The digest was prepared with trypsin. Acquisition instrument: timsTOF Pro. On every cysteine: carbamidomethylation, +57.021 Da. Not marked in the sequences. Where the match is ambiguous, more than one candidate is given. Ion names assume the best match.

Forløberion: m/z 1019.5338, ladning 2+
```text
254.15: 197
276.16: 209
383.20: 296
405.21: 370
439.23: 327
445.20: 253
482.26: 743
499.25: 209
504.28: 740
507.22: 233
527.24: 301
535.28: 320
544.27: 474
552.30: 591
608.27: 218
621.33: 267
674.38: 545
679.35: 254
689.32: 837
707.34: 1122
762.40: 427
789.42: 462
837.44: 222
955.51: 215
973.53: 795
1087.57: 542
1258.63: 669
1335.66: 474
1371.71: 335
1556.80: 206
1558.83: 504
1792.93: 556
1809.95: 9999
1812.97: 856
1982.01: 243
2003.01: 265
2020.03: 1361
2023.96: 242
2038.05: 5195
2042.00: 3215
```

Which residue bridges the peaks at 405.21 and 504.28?
For a gap of 99.07, the match is valine (V), with residue mass 99.07.

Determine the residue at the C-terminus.
Arginine [R].

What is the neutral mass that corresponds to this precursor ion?
A neutral mass of 2037.053 Da follows from (m/z − 1.00728) × 2.

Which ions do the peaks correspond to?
{"276.16": "y2", "405.21": "y3", "504.28": "y4", "674.38": "y6", "973.53": "y9", "1087.57": "y10", "1258.63": "y12", "1371.71": "y13", "1556.80": "y15", "1809.95": "y18", "383.20": "b4", "482.26": "b5", "837.44": "b9", "955.51": "y9-H2O", "1792.93": "y18-NH3", "535.28": "b6-H2O", "762.40": "b8-H2O", "2038.05": "parent"}

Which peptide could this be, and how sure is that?
EVPGVANLGNNPTTGLVETR
Chance of being right: 0.99

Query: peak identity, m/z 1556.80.
The signal at m/z 1556.80 is annotated y15: the last 15 residues (ANLGNNPTTGLVETR), charge 1+.